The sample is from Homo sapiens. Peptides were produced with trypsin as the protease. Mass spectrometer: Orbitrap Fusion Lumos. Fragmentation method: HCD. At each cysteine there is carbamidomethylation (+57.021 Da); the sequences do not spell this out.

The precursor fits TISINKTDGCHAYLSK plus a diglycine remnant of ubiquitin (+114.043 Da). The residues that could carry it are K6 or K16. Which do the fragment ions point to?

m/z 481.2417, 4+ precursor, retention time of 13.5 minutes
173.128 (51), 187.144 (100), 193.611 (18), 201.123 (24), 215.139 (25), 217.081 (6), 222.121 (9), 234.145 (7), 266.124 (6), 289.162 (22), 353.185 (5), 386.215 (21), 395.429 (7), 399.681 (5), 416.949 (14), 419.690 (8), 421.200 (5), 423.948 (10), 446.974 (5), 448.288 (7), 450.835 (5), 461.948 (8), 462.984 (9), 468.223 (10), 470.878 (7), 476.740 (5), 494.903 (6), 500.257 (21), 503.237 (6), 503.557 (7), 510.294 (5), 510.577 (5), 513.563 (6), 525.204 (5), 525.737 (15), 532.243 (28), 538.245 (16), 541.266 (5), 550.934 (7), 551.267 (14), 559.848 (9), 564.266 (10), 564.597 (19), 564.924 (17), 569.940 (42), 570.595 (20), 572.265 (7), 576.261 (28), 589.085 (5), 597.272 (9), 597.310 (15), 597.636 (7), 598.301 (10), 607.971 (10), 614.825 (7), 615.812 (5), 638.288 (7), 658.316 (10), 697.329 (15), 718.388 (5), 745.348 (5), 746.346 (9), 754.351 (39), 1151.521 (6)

Ion(s) y8^2 at 468.223, y9^2 at 525.737 and y10^2 at 576.261: match for K6, no match for K16. Localized to K6: TISINK(gg)TDGCHAYLSK.

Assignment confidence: 99%
Marked peaks: y2 at 234.145, y4 at 510.294, y6 at 718.388, y8^2 at 468.223, y9^2 at 525.737, y10 at 1151.521, y10^2 at 576.261, y11^2 at 697.329, y12^2 at 754.351, y12^3 at 503.237, y14^3 at 569.940, b2 at 215.139, y12-H2O^2 at 745.348, a2 at 187.144, prec-H2O^4 at 476.740